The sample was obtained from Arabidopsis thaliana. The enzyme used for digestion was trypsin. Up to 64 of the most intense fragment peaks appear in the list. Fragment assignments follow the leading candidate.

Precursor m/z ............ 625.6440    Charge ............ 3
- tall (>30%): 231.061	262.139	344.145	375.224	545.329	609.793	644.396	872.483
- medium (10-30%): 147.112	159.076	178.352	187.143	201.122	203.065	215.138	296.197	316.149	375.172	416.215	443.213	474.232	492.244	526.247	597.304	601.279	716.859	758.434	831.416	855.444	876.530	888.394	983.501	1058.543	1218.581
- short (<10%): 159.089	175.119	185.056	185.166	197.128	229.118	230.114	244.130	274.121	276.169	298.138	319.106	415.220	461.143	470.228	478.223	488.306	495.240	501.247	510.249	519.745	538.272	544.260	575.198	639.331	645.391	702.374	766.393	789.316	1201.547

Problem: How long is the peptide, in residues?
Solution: It has 16 residues.

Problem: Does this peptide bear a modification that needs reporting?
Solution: Yes, it carries carbamidomethylation on C7 and carbamidomethylation on E8.

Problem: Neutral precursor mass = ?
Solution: The neutral mass is 1873.910 Da, from (m/z − 1.00728) × 3.

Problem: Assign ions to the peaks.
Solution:
* 147.112 = y1
* 262.139 = y2
* 375.224 = y3
* 488.306 = y4
* 545.329 = y5
* 644.396 = y6
* 758.434 = y7
* 872.483 = y8
* 1058.543 = y9
* 1218.581 = y10
* 609.793 = y10^2+
* 716.859 = y12^2+
* 766.393 = y13^2+
* 231.061 = b2
* 344.145 = b3
* 443.213 = b4
* 544.260 = b5
* 244.130 = y2-H2O
* 1201.547 = y10-NH3
* 601.279 = y10-NH3^2+
* 526.247 = b5-H2O
* 639.331 = b6-H2O
* 203.065 = a2
* 316.149 = a3
* 415.220 = a4
* 187.143 = TL-CO internal
* 197.128 = TL-H2O internal
* 201.122 = VT internal
* 215.138 = TL internal
* 229.118 = DL internal
* 274.121 = LC[+57.0215] internal
* 375.172 = TLC[+57.0215] internal
* 461.143 = C[+57.0215]E[+57.0215]N internal

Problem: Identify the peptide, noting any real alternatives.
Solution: DDLVTLC[+57.0215]E[+57.0215]NNVGLLDK, probability 90%

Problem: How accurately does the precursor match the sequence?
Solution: The calculated m/z is 625.6437, so the error is +0.5 ppm.

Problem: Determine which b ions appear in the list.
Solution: b2, b3, b4 and b5.